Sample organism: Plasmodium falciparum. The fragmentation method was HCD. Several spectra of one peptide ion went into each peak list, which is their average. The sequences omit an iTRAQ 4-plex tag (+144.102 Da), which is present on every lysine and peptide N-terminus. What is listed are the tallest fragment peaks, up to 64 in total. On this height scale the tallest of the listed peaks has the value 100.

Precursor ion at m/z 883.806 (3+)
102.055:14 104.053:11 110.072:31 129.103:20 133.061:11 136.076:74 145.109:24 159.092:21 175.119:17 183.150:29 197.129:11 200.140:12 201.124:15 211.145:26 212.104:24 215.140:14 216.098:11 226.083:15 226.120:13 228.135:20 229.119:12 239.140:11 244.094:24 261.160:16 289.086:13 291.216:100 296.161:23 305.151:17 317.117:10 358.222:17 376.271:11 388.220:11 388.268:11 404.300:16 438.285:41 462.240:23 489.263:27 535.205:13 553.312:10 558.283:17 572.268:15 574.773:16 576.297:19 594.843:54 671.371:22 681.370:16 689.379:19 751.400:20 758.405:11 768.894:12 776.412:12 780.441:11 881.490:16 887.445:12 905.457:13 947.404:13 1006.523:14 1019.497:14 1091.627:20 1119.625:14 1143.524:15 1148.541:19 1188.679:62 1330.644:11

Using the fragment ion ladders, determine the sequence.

The 3+ precursor at m/z 883.806 corresponds to a neutral mass of 2648.396 Da.

y ladder as read from the C-terminus, with water plus a proton (19.018) as the base:
y1 291.216: +272.198 = K(+144.10)
y2 438.285: +147.069 = F
y3 553.312: +115.027 = D
y4 681.370: +128.058 = Q
y5 780.441: +99.071 = V
y6 881.490: +101.049 = T
y8 1091.627: +210.137 = a gap that could be L/I + P
y9 1188.679: +97.052 = P
Going from the last y ion to the whole peptide (MH+): 1460.72 = an unresolved gap

b series (read from the N-terminus; start 1.007, a proton):
b2 358.222: +357.215 = a gap that could be G + R, or N + V, after taking off the terminal +144.10
b3 489.263: +131.041 = M
b4 576.297: +87.034 = S
b5 689.379: +113.082 = L/I
b6 776.412: +87.033 = S
b7 905.457: +129.045 = E
b8 1019.497: +114.040 = N
b9 1148.541: +129.044 = E

Given the precursor mass, the b ion at 1148.541 and the y ion at 1188.679 break bonds that are 313.19 apart: an unresolved gap

What the steps support is <gap 357.215>MSLSENE<gap 313.19>P<gap 210.137>TVQDFK; they leave the rest open. L = Leu or Ile.

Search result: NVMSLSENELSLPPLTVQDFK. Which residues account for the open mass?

357.215: (+144.10)-NV, 357.213 by calculation
313.19: LSL, 313.200 by calculation
210.137: PL, 210.137 by calculation
Its calculated mass is 2648.397 Da, and the precursor gives 2648.396.

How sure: near certain
Matched peaks: 291.22 is y(1) | 438.29 is y(2) | 553.31 is y(3) | 681.37 is y(4) | 780.44 is y(5) | 881.49 is y(6) | 1091.63 is y(8) | 1188.68 is y(9) | 594.84 is y(9)++ | 358.22 is b(2) | 489.26 is b(3) | 576.30 is b(4) | 689.38 is b(5) | 776.41 is b(6) | 905.46 is b(7) | 1019.50 is b(8) | 1148.54 is b(9) | 558.28 is b(4)-H2O | 671.37 is b(5)-H2O | 758.41 is b(6)-H2O | 887.45 is b(7)-H2O | 1330.64 is b(11)-H2O | 183.15 is int(LP-CO) | 197.13 is int(LT-H2O) | 200.14 is int(VQ-CO) | 201.12 is int(SL) | 211.15 is int(LP) | 215.14 is int(LT) | 216.10 is int(EN-CO) | 226.08 is int(EN-H2O) | 228.14 is int(VQ) | 244.09 is int(EN) | 102.06 is imm(E) | 104.05 is imm(M) | 145.11 is cleaved tag